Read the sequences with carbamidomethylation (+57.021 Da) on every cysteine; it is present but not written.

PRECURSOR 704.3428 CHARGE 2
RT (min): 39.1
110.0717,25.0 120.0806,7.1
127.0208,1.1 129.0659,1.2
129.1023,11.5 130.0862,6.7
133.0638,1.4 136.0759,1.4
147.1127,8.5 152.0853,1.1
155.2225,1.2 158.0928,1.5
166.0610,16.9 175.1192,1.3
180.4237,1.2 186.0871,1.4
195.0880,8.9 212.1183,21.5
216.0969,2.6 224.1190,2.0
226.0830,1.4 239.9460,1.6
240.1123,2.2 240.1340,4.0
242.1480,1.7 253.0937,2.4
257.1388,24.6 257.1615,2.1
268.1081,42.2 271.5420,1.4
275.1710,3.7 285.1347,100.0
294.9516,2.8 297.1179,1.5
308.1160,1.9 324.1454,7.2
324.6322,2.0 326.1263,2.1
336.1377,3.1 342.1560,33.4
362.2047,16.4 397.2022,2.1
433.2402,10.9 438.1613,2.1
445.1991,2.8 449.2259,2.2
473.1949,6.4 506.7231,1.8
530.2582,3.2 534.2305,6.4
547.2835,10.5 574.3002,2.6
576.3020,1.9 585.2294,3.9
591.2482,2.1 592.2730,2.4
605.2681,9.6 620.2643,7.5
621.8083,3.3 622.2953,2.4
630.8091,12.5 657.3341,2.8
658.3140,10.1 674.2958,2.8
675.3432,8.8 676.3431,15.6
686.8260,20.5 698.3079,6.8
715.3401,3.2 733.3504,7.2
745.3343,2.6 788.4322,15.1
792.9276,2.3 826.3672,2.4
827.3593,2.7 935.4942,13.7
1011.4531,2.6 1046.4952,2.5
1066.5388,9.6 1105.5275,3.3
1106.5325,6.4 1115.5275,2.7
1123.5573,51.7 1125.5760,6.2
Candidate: FHGMFLQNASQK (confidence 99%)
Modified residues: none; Molecular formula: C63H94N18O17S; Bonds covered: 11 of 11; Species: Homo sapiens; Precursor neutral mass: 1406.671 Da
Peak identities: 110.0717: imm H | 120.0806: imm F | 129.1023: y1-H2O | 130.0862: y1-NH3 | 147.1127: y1 | 158.0928: internal NA-CO | 186.0871: internal NA | 195.0880: internal HG | 216.0969: internal SQ | 242.1480: internal LQ | 257.1388: a2 | 257.1615: y2-H2O | 275.1710: y2 | 285.1347: b2 | 324.1454: b3-H2O | 326.1263: internal HGM | 336.1377: internal GMF | 342.1560: b3 | 362.2047: y3 | 433.2402: y4 | 445.1991: a4 | 473.1949: b4 | 530.2582: y5-NH3 | 547.2835: y5 | 592.2730: a5 | 620.2643: b5 | 621.8083: y11-H2O^2 | 630.8091: y11^2 | 657.3341: y6-H2O | 658.3140: y6-NH3 | 675.3432: y6 | 715.3401: b6-H2O | 733.3504: b6 | 788.4322: y7 | 935.4942: y8 | 1046.4952: b9 | 1066.5388: y9 | 1106.5325: y10-NH3 | 1123.5573: y10

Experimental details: Sample source (organism): Homo sapiens. The protein sample was treated with trypsin for digestion. The technique used to fragment the peptides was HCD.